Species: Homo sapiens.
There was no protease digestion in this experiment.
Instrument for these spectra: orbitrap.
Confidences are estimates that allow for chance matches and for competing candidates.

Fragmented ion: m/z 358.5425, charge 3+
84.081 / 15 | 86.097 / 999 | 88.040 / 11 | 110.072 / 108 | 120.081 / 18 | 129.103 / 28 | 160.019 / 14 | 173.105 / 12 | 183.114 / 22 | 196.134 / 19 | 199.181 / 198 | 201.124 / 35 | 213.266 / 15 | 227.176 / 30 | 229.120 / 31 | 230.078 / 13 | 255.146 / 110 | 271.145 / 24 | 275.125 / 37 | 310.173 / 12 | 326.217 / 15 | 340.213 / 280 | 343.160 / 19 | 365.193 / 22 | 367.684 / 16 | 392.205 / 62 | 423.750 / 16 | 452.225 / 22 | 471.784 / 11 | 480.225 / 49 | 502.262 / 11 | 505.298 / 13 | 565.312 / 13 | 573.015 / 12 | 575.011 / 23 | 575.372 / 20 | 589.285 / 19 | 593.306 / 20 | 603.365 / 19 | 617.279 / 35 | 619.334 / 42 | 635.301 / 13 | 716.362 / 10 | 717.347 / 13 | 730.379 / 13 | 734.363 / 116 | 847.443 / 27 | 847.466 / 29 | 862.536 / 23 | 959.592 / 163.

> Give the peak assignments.
- y_2, 255.146
- y_3, 392.205
- y_5, 619.334
- y_5^2, 310.173
- y_6, 734.363
- y_6^2, 367.684
- y_7, 847.443
- b_2, 227.176
- a_2, 199.181
- int(LD-CO), 201.124
- int(LD), 229.120
- int(DN), 230.078
- int(HH), 275.125
- int(LDN), 343.160
- int(NLH), 365.193
- int(DNLH), 480.225
- imm. L/I, 86.097
- imm. D, 88.040
- imm. H, 110.072

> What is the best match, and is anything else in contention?
IILDNLHHV [99%]

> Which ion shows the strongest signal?
m/z 86.097 = imm. L/I; the immonium ion of leucine or isoleucine.